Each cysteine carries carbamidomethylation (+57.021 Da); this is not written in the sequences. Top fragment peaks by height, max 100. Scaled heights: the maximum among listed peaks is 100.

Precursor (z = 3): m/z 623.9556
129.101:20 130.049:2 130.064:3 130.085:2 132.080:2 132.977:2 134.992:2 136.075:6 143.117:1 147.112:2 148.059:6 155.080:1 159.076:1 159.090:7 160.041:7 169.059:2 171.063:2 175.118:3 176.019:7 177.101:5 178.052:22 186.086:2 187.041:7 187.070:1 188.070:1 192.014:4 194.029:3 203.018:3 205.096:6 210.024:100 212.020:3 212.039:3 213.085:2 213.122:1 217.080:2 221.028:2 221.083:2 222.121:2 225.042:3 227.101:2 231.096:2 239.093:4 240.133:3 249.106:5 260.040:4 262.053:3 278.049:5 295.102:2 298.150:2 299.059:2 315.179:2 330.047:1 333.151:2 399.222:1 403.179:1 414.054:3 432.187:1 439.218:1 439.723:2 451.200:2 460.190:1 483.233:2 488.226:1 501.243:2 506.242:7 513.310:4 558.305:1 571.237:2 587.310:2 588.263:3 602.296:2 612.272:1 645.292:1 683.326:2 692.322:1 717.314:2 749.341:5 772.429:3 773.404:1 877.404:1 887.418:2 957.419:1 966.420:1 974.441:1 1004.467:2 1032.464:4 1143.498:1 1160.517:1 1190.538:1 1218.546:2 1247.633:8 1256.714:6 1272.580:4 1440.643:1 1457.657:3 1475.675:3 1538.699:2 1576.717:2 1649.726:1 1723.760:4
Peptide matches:
1) FGQGAHHGLSEGWKETE - 99%
Monoisotopic mass: 1868.8442 Da | Precursor mass error: +0.4 ppm | Intensity explained: 15% | Bonds covered: 8 of 16 | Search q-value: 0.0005 | Protein's organism: Homo sapiens | Specificity: one end was not made by the enzyme | Order taken from the database: F1-G2, G4-H6, H7-E11, K14-E15
Identified fragments:
506.242,y4
159.090,imm(W)
205.096,b2
148.059,y1
749.341,y6
177.101,a2
249.106,y2
1272.580,y11
1475.675,b14-NH3
130.049,y1-H2O
231.096,y2-H2O
887.418,b9-H2O
333.151,b3
717.314,b7-H2O
1160.517,b12-H2O
488.226,y4-H2O
692.322,y5

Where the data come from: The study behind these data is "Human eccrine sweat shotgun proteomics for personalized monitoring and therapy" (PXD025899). The sample comes from Homo sapiens. Proteins were proteolysed with trypsin. MS/MS acquired on Q Exactive Plus. Peaks come from MaxQuant's processed lists, in which most multiply charged fragments are given as 1+.